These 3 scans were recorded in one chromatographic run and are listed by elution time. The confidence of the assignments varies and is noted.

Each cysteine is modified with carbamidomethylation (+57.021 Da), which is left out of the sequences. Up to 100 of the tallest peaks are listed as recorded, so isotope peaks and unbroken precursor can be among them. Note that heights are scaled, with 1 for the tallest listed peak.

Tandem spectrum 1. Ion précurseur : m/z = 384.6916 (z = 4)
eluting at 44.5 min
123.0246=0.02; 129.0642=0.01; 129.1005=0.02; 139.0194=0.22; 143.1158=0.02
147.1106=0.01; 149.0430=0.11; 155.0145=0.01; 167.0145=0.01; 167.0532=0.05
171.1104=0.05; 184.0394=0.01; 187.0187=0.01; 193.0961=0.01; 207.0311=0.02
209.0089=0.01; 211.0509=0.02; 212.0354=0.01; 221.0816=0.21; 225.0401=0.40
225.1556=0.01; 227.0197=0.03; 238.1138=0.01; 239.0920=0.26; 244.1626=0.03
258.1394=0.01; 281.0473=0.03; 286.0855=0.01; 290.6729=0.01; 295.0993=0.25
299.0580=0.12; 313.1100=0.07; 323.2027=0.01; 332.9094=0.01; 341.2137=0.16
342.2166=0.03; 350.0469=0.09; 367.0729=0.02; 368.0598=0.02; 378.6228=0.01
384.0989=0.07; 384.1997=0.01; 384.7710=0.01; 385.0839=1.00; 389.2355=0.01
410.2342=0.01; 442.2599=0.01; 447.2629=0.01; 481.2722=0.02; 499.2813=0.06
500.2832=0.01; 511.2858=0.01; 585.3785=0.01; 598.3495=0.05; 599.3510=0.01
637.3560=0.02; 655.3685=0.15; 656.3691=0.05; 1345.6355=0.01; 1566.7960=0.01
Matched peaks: no assignments
Sequences that fit: no peptide assigned

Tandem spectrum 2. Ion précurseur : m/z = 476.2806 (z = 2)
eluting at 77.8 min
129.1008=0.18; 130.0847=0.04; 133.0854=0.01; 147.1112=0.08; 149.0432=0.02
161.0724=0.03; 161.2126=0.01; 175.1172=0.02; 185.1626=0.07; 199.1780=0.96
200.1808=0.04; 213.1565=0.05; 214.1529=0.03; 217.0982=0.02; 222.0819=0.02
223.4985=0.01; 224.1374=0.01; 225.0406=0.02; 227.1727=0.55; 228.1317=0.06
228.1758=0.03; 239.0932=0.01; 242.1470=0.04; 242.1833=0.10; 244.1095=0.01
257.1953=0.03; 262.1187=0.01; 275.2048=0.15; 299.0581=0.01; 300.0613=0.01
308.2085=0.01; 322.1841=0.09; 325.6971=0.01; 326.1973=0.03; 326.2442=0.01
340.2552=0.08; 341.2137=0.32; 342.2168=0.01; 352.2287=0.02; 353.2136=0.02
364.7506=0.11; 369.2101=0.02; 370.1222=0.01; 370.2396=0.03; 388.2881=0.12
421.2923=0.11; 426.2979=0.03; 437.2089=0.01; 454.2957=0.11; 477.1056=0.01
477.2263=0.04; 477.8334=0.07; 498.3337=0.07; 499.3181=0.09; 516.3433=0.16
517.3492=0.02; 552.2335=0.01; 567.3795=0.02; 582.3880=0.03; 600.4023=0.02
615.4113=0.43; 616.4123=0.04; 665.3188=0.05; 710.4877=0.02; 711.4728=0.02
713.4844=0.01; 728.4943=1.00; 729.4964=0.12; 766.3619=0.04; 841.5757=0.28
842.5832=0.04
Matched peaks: no assignments
Sequences that fit: no confident match

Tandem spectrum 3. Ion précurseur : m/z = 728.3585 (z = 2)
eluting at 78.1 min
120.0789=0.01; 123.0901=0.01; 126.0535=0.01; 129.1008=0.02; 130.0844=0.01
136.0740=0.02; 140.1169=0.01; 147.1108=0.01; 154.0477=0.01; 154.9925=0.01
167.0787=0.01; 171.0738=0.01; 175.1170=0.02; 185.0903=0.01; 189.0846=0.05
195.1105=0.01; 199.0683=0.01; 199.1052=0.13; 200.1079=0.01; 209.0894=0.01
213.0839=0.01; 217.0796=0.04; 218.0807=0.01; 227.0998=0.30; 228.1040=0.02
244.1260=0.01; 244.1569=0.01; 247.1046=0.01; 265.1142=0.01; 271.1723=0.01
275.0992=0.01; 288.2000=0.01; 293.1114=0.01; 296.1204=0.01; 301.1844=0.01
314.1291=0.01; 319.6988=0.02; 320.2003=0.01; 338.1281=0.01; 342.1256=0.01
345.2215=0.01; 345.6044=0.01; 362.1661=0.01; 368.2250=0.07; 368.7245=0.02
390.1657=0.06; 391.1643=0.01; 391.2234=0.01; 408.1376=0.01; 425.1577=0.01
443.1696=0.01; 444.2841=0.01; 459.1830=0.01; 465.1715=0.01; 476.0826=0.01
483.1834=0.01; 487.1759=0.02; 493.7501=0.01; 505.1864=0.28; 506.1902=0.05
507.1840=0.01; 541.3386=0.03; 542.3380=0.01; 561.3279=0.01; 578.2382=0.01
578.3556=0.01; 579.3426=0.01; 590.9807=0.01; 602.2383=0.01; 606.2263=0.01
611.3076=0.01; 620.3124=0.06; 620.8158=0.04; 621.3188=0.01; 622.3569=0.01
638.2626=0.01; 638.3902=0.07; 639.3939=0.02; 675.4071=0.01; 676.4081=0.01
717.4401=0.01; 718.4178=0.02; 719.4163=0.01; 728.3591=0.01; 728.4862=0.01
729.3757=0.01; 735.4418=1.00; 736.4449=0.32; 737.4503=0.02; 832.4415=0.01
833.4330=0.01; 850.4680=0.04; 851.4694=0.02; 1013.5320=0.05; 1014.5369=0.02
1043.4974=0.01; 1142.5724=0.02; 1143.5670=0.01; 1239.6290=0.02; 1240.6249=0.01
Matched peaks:
175.12: y1
288.20: y2
345.22: y3
444.28: y4
541.34: y5
638.39: y6
319.70: y6²⁺
735.44: y7
368.23: y7²⁺
850.47: y8
1013.53: y9
1142.57: y10
1239.63: y11
620.31: y11²⁺
217.08: b2
314.13: b3
443.17: b4
271.17: y2-NH3
718.42: y7-NH3
611.31: y11-H2O²⁺
199.07: b2-H2O
296.12: b3-H2O
425.16: b4-H2O
189.08: a2
185.09: internal DP-CO
195.11: internal PP
199.11: internal EP-CO
209.09: internal EP-H2O
213.08: internal DP
227.10: internal EP
265.11: internal EY-CO
275.10: internal EY-H2O
293.11: internal EY
408.14: internal EYD
505.19: internal PEYD
602.24: internal PEYDP
136.07: immonium Y
200.11: internal EP-CO iso1
218.08: b2 iso1
228.10: internal EP iso1
320.20: y6²⁺ iso1
368.72: y7²⁺ iso1
506.19: internal PEYD iso1
542.34: y5 iso1
620.82: y11²⁺ iso1
621.32: y11²⁺ iso2
639.39: y6 iso1
719.42: y7-NH3 iso1
736.44: y7 iso1
737.45: y7 iso2
851.47: y8 iso1
1014.54: y9 iso1
1143.57: y10 iso1
1240.62: y11 iso1
Sequences that fit:
#1 SEPEYDPPPVGLR (0.99)

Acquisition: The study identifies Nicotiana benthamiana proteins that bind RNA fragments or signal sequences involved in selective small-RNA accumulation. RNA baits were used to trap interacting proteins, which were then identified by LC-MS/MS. Recorded for this sample: organism: Nicotiana benthamiana. Digested with trypsin. Acquired on Orbitrap Exploris 480 with HCD.